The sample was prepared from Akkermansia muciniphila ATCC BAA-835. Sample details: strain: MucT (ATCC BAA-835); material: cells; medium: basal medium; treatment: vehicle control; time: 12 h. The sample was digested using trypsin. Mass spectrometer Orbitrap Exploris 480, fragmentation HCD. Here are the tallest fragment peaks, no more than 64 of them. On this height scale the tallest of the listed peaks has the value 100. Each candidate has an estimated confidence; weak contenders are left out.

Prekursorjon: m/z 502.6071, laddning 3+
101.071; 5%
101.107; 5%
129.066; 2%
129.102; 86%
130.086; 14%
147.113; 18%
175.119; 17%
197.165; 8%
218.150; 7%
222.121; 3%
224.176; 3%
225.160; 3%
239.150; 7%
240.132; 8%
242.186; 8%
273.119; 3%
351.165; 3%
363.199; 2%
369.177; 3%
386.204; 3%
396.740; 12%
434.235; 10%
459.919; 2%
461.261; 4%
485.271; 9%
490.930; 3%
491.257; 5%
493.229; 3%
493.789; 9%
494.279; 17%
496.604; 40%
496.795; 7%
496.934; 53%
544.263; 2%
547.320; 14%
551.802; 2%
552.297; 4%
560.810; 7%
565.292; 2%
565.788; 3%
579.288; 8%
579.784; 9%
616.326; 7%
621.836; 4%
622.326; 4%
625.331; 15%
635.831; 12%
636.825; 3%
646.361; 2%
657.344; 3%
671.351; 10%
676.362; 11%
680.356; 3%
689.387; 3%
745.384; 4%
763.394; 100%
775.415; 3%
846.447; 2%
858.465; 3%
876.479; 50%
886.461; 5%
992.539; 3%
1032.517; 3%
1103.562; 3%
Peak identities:
147.113: y1+
218.150: y2+
396.740: y7++
461.261: y8++
560.810: y10++
625.331: y11++
459.919: y12+++
386.204: b3+
680.356: b12++
129.102: y1-H2O+
130.086: y1-NH3+
551.802: y10-H2O++
552.297: y10-NH3++
616.326: y11-H2O++
239.150: b2-H2O+
240.132: b2-NH3+
369.177: b3-NH3+
544.263: b9-NH3++
579.288: b10-H2O++
579.784: b10-NH3++
635.831: b11-H2O++
671.351: b12-H2O++
101.071: a1+
496.604: parent-H2O+++
496.934: parent-NH3+++
101.107: immonium K
Putative peptide: QKEQAEYRAALAK
Confidence: 0.99
Modified residues: none | Matched intensity: 50% | Cleavages seen: 7 of 12 | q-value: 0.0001 | Residues whose order the peaks leave open: Q4-A5, Y7-L11
Likely interfering peptide: KLSEIASTR/2 at m/z 502.79, with y1+ 175.119, b2+ 242.186, y3+ 363.199, y4+ 434.235, y5+ 547.320, y6+ 676.362, y7+ 763.394, y8+ 876.479